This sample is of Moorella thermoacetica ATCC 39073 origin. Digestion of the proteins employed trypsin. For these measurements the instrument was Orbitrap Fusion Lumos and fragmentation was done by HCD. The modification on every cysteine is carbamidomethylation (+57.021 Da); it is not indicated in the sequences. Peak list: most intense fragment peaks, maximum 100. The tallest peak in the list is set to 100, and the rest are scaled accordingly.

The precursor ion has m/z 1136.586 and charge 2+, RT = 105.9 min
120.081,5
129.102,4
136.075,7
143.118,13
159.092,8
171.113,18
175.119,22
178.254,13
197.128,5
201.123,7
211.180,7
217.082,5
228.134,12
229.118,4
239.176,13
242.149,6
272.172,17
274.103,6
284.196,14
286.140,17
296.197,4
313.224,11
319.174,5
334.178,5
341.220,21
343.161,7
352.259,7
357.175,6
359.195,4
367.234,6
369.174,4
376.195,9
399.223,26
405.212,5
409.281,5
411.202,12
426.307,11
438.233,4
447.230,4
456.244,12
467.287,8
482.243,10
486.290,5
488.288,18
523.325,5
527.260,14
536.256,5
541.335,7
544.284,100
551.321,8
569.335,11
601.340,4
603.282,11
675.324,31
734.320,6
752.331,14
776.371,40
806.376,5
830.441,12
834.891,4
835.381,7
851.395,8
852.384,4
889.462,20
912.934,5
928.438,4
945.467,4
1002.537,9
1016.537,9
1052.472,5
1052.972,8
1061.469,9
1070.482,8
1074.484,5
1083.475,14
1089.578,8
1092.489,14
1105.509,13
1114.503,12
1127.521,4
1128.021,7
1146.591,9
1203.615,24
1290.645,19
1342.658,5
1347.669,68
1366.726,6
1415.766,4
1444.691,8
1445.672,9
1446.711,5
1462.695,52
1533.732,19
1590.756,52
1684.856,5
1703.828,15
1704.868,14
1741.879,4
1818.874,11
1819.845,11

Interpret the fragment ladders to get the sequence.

In neutral form, the 2+ precursor at m/z 1136.586 has a mass of 2271.157 Da.

y ions read from the C-terminal end; the starting point is water plus a proton (19.018):
y1 175.119: +156.101 = R
y3 319.174: +144.055 = a gap, perhaps G + S
y4 376.195: +57.021 = G
y5 447.230: +71.035 = A
y6 544.284: +97.054 = P
y7 675.324: +131.040 = M
y8 776.371: +101.047 = T
y9 889.462: +113.091 = L/I
y10 1002.537: +113.075 = L/I
y11 1089.578: +87.041 = S
y12 1146.591: +57.013 = G
y13 1203.615: +57.024 = G
y14 1290.645: +87.030 = S
y15 1347.669: +57.024 = G
y16 1462.695: +115.026 = D
y17 1533.732: +71.037 = A
y18 1590.756: +57.024 = G
y19 1703.828: +113.072 = L/I
y20 1818.874: +115.046 = D
Remaining mass between the last y ion and MH+: 453.29 = a gap, not read here

b-ion ladder, read starting at the N-terminus, from a single proton (1.007):
b2 171.113: +170.106 = a gap, perhaps A + V, or G + L/I
b3 284.196: +113.083 = L/I
b4 341.220: +57.024 = G
b6 569.335: +228.115 = a gap, perhaps D + L/I, or E + V

b 341.220 plus y 1818.874 differs from the neutral mass plus two protons by 113.08 = L/I

Together the steps give <170.106>LGLDLGADGSGGSLLTMPAG<144.055>R, with each open stretch written as its mass. Mass does not tell L from I, so L stands for either.

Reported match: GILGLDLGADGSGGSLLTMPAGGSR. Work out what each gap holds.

The gap of 170.106 is GI, calculated 170.106.
The gap of 144.055 is GS, calculated 144.053.
Its calculated mass is 2271.153 Da, and the precursor gives 2271.157.

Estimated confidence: almost certain
What each peak is:
ion	m/z
a2	143.12
b2	171.11
y1	175.12
int(SL)	201.12
int(LD)	229.12
int(LGA)	242.15
b3	284.20
int(GLD)	286.14
a4	313.22
y3	319.17
b4	341.22
int(DLGA)	357.18
y4	376.20
int(LGLD)	399.22
y5	447.23
y6-NH3	527.26
a6	541.34
y6	544.28
b6-H2O	551.32
b6	569.34
y7	675.32
y8	776.37
y9	889.46
y10	1002.54
y11	1089.58
y12	1146.59
y13	1203.62
y14	1290.65
y15	1347.67
y16-H2O	1444.69
y16-NH3	1445.67
y16	1462.70
y17	1533.73
y18	1590.76
y19	1703.83
y20	1818.87